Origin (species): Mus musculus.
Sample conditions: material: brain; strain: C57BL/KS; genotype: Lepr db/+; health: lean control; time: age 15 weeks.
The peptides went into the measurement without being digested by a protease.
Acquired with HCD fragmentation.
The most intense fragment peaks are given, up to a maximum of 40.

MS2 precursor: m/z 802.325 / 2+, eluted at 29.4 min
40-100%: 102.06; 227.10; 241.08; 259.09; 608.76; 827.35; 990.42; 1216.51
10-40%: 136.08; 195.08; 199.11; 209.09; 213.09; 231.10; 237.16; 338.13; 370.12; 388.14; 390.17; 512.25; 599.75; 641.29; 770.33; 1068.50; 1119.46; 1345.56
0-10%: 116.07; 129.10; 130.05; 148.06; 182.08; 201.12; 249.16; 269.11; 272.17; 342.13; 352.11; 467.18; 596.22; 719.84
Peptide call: EEEPEYGEESRSY
Match probability: 0.99
Monoisotopic mass: 1602.6322 Da
Backbone bonds with an ion: 10 of 12
Source protein: Secretogranin-1 (Chgb, P16014)
Residues: 343-355
Neutral mass: 1602.635 Da
Peak identities:
182.08	y1
269.11	y2
512.25	y4
641.29	y5
770.33	y6
827.35	y7
990.42	y8
1119.46	y9
1216.51	y10
608.76	y10^2
1345.56	y11
259.09	b2
388.14	b3
599.75	y10-18^2
241.08	b2-18
370.12	b3-18
467.18	b4-18
596.22	b5-18
102.06	a1
231.10	a2
199.11	int EP-28
209.09	int EP-18
227.10	int EP
390.17	int PEY
136.08	Y immonium